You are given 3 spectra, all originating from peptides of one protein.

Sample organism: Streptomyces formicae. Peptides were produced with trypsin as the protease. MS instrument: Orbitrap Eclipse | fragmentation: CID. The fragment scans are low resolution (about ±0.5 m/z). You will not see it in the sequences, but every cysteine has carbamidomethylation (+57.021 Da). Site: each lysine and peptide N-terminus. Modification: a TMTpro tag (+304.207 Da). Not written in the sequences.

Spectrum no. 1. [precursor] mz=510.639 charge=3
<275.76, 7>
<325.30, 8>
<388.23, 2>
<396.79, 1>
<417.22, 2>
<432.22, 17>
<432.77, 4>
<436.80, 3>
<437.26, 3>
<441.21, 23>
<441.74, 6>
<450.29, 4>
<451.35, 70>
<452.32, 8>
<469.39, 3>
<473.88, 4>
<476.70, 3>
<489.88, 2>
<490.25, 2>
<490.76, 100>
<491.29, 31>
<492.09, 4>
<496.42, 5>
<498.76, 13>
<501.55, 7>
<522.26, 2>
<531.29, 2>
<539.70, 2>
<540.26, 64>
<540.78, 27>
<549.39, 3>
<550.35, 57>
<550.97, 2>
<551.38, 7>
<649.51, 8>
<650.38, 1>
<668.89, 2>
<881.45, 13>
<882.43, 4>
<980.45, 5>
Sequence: WMSTAVVK
Chance of being right: 0.99
Annotation:
ion	m/z
y1	451.35
y2	550.35
y2++	275.76
y3	649.51
y3++	325.30
b1	491.29
b5	881.45
b5++	441.21
b6	980.45
b6++	490.76
b7++	540.26
b5-H2O++	432.22
b7-H2O++	531.29
y1 13C	452.32
y3 13C	650.38
b5 13C	882.43

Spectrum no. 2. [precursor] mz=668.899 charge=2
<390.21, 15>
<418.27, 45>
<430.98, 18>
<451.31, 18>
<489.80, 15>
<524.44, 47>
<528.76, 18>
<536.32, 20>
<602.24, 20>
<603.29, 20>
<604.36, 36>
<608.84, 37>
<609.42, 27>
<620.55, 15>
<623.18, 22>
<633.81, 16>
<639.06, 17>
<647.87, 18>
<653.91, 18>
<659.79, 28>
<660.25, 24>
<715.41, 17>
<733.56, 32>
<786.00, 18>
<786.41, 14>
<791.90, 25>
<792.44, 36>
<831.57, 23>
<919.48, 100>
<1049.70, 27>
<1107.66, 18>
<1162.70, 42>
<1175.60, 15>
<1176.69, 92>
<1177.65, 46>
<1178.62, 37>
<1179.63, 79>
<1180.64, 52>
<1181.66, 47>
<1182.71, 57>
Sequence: IGELNFAIR
Chance of being right: 0.99
Annotation:
ion	m/z
y5	620.55
y6	733.56
y8	919.48
b1	418.27
b3	604.36
b5	831.57
b7	1049.70
b8	1162.70
y5-NH3	603.29
a1	390.21
precursor-H2O++	659.79

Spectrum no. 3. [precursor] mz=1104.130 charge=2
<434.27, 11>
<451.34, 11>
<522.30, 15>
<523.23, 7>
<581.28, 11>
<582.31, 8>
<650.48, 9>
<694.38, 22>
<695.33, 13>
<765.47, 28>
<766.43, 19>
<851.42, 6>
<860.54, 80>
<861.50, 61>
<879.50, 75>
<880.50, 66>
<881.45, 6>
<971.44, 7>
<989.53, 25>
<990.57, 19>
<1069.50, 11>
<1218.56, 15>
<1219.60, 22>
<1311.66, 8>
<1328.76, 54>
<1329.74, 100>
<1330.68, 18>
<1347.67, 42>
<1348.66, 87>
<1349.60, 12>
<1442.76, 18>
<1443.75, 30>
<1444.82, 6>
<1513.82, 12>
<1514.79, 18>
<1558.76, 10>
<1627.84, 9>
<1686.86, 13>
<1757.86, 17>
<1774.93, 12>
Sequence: EFLANPELEPLQAK
Chance of being right: 0.99
Annotation:
ion	m/z
y1	451.34
y2	522.30
y3	650.48
y5	860.54
y6	989.53
y9	1328.76
y10	1442.76
y11	1513.82
b1	434.27
b2	581.28
b3	694.38
b4	765.47
b5	879.50
b8	1218.56
b9	1347.67
y6-H2O	971.44
y9-NH3	1311.66
b9-H2O	1329.74
a5	851.42
y2 13C	523.23
y6 13C	990.57

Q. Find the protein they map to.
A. Tellurium resistance protein (KY5_6287, A0A291QIN6).

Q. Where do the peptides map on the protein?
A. IGELNFAIR (39-47), EFLANPELEPLQAK (173-186), WMSTAVVK (197-204).

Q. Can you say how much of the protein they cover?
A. Covered: 31 of 234 residues = 13%.